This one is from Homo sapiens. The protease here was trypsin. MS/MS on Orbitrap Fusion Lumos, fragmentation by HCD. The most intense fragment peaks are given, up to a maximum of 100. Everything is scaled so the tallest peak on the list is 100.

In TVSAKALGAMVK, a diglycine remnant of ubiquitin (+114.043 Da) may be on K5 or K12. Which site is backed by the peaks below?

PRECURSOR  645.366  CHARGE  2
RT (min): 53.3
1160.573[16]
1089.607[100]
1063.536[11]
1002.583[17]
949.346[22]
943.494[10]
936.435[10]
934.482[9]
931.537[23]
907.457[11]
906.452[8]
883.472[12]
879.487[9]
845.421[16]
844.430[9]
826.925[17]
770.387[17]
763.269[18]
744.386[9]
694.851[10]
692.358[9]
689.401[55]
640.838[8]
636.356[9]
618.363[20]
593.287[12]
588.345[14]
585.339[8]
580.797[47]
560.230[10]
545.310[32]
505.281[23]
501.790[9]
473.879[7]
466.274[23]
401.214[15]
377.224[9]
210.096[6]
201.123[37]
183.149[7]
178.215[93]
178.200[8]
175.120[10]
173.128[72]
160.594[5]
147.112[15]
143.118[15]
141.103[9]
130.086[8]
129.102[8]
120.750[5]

ion(s): y5 at 505.281, y6 at 618.363 and y7 at 689.401 | fits: K5 | does not fit: K12. Site: K5. Peptide: TVSAK(gg)ALGAMVK.

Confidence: almost certain
Peaks accounted for: [(129.102, "y1-H2O"), (130.086, "y1-NH3"), (147.112, "y1"), (173.128, "a2"), (201.123, "b2"), (377.224, "y3"), (401.214, "internal SAK(gg)"), (466.274, "y8++"), (501.790, "y9++"), (505.281, "y5"), (545.310, "y10++"), (618.363, "y6"), (636.356, "precursor-H2O++"), (689.401, "y7"), (931.537, "y8"), (1002.583, "y9"), (1089.607, "y10")]